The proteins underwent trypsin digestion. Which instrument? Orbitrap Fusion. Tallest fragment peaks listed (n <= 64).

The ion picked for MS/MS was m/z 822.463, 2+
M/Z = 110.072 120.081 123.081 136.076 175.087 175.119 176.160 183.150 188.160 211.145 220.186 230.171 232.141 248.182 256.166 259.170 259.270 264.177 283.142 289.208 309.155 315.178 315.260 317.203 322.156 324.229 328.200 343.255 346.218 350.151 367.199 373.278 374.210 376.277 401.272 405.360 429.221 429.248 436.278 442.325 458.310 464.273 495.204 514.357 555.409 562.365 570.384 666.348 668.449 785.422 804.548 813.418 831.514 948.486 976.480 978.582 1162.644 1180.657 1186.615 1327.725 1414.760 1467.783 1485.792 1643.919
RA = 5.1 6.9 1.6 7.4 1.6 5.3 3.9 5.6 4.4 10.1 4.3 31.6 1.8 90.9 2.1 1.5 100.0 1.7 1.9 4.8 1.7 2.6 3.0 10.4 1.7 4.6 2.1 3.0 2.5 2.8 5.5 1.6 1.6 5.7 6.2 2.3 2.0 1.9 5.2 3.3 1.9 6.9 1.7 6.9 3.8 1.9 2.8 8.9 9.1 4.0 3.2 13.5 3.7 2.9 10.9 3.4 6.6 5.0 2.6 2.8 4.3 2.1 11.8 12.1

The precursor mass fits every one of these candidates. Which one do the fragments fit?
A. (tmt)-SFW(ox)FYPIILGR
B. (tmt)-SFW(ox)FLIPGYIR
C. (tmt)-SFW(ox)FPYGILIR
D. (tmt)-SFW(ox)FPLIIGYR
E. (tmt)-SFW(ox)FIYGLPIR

A
Tally of matched b and y ions: 14 for A, 9 for B, 9 for C, 9 for D and 9 for E.

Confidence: fairly confident
Interpreted peaks:
120.081,Imm-F
136.076,Imm-Y
175.119,y1
230.171,tag ion
232.141,y2
289.208,a1
317.203,b1
324.229,internal-PII
328.200,y3-NH3
374.210,internal-YPI
436.278,a2
458.310,y4
464.273,b2
666.348,b3
668.449,y6
785.422,a4
813.418,b4
831.514,y7
948.486,a5
976.480,b5
978.582,y8
1180.657,y9
1186.615,b7
1327.725,y10
1643.919,parent